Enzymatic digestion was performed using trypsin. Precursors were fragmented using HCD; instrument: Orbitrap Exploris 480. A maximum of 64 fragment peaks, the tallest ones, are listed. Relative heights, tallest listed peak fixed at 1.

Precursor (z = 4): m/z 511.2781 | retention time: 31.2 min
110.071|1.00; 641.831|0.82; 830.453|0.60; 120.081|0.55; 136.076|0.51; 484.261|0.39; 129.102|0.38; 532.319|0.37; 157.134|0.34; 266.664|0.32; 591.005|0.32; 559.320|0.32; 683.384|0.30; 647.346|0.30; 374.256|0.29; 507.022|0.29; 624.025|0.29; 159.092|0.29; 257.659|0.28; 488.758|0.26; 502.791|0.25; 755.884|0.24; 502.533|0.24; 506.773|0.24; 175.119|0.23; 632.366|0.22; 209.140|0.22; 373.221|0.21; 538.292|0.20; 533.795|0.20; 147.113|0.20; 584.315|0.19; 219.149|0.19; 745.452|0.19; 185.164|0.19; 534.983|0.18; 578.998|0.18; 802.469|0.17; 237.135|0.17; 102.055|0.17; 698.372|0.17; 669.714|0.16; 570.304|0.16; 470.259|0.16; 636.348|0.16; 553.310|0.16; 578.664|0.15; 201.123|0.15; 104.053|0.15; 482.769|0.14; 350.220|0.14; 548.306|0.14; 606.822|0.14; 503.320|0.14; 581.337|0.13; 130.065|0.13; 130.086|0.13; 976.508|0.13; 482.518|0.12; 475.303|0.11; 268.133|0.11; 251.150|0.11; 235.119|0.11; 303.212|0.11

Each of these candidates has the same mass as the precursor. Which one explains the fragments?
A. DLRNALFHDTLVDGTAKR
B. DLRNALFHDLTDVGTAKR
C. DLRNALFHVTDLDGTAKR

C = DLRNALFHVTDLDGTAKR. b and y ions matched to peaks: 15 for A, 13 for B and 20 for C.

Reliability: 99%
Explained peaks: 110.071 is imm(H), 120.081 is imm(F), 175.119 is y1, 201.123 is a2, 209.140 is int HV-CO, 237.135 is int HV, 257.659 is y5-H2O^2, 266.664 is y5^2, 303.212 is y2, 374.256 is y3, 475.303 is y4, 482.518 is y17^4, 482.769 is y17^4 isotope, 484.261 is b8^2, 488.758 is y9^2, 506.773 is p-H2O^4, 507.022 is p-NH3^4, 532.319 is y5, 533.795 is b9^2, 538.292 is y10^2, 570.304 is b5, 584.315 is b10^2, 606.822 is y11^2, 641.831 is b11^2, 647.346 is y6, 683.384 is b6, 698.372 is b12^2, 755.884 is b13^2, 830.453 is b7, 976.508 is y9